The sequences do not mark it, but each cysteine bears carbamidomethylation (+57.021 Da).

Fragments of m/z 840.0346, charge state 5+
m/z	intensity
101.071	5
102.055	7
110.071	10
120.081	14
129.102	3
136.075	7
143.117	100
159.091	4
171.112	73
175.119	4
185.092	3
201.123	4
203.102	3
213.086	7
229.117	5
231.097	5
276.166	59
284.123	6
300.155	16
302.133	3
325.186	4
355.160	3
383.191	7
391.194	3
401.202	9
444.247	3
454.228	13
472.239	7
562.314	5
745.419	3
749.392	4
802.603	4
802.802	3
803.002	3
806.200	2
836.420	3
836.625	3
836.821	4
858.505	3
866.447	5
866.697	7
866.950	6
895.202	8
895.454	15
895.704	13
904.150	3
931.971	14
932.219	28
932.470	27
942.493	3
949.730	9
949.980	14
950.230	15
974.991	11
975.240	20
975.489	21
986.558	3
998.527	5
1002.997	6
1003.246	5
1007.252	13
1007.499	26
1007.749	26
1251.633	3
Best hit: AVETAFN[+0.9840]GRQQPADAAARPGVHETLNEIQHQLQLLDTR, about even; alternatively AVETAFNGRQQPADAAARPGVHETLNEIQHQLQLLDTR selected as M+1, less likely; alternatively AVETAFNGRQQPADAAARPGVHETLN[+0.9840]EIQHQLQLLDTR, less likely; alternatively AVETAFNGRQQPADAAARPGVHETLNEIQ[+0.9840]HQLQLLDTR, less likely
Peak identities under the best match: 143.117 -> a2, 171.112 -> b2, 276.166 -> y2, 300.155 -> b3, 120.081 -> Imm-F, 454.228 -> b5-H2O, 110.071 -> Imm-H, 401.202 -> b4, 383.191 -> b4-H2O, 213.086 -> int ET-H2O, 102.055 -> Imm-E, 472.239 -> b5, 284.123 -> int PAD, 101.071 -> Imm-Q, 231.097 -> int ET, 562.314 -> y9 2+, 229.117 -> int VE, 998.527 -> y27 3+, 201.123 -> int VE-CO, 836.821 -> precursor-NH3 5+ isotope, 175.119 -> y1, 858.505 -> y7, 355.160 -> int PADA, 836.625 -> precursor-NH3 5+, 904.150 -> y24 3+, 203.102 -> int ET-CO, 836.420 -> precursor-H2O 5+, 391.194 -> y3, 942.493 -> y25 3+, 745.419 -> y6, 986.558 -> y8, 302.133 -> int ETA, 444.247 -> a5

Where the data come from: The sample material stems from Homo sapiens. Conditions of this sample: material: prostate tissue (FFPE radical prostatectomy); extract: whole cell protein extract, SAX fractionated; method: Super-SILAC spike-in reference, Q Exactive. Digest: trypsin. The fragments were produced by HCD.